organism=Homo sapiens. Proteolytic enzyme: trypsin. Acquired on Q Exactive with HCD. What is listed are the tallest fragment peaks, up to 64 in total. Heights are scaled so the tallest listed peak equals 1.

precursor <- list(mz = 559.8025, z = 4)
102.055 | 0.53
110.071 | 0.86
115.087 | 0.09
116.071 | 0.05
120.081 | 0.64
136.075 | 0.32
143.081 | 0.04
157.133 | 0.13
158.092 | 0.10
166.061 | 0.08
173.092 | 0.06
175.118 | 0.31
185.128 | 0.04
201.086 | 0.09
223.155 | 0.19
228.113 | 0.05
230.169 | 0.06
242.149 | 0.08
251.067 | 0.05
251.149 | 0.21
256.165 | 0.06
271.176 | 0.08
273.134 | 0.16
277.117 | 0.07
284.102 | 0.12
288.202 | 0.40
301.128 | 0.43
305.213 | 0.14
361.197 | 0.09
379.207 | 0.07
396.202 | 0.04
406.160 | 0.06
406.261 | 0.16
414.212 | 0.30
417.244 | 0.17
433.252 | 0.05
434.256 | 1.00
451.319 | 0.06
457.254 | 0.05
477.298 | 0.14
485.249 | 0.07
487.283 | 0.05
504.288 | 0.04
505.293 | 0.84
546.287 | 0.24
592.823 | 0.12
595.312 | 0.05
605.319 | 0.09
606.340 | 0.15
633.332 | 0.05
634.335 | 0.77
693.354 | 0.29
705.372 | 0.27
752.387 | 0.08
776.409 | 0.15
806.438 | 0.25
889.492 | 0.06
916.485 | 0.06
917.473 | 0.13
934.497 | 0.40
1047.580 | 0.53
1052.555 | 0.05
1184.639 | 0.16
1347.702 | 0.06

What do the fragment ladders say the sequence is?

Charge 4+ and m/z 559.8025 put the neutral mass of the precursor at 2235.181 Da.

y series, read from the C-terminus, starting from water plus a proton (19.018):
y1 175.118: +156.100 = R
y2 288.202: +113.084 = L/I
y3 417.244: +129.042 = E
y4 546.287: +129.043 = E
y5 693.354: +147.067 = F
y6 806.438: +113.084 = L/I
y7 934.497: +128.059 = Q
y8 1047.580: +113.083 = L/I
y9 1184.639: +137.059 = H
y10 1347.702: +163.063 = Y
Between the last y ion and the whole peptide (MH+): 888.49 = a stretch of undetermined residues

The b series goes from the N-terminus, and its starting value is a proton (1.007):
b1 434.256: +433.249 = E with the terminal +304.21
b2 505.293: +71.037 = A
b3 634.335: +129.042 = E
b4 705.372: +71.037 = A
b5 776.409: +71.037 = A
b6 889.492: +113.083 = L/I
b7 1052.555: +163.063 = Y

The sequence assigned to this spectrum is (+304.21)-EAEAAIYHLQLFEELR, and its computed mass is 2235.186 Da. The steps do not tell L from I, so the letters chosen there are not shown by the ladders.

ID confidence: high, 99%
Fragment matches:
ion	m/z
imm(E)	102.055
imm(H)	110.071
internal AA-28	115.087
imm(F)	120.081
imm(Y)	136.075
internal AA	143.081
internal AI-28	157.133
y1-17	158.092
internal AE-28	173.092
y1	175.118
internal AI	185.128
internal AE	201.086
internal HL-28	223.155
internal LQ	242.149
internal HL	251.149
internal AAI	256.165
y2-17	271.176
internal YH-28	273.134
internal FE	277.117
y2	288.202
internal YH	301.128
cleaved tag	305.213
internal HLQ	379.207
internal FEE	406.160
a1	406.261
internal IYH	414.212
y3	417.244
b1	434.256
a2	477.298
internal AIYH	485.249
b2-18	487.283
b2	505.293
y4	546.287
y9^2	592.823
b8^2	595.312
a3	606.340
b3	634.335
y5	693.354
b4	705.372
b5	776.409
y6	806.438
b6	889.492
y7-18	916.485
y7-17	917.473
y7	934.497
y8	1047.580
b7	1052.555
y9	1184.639
y10	1347.702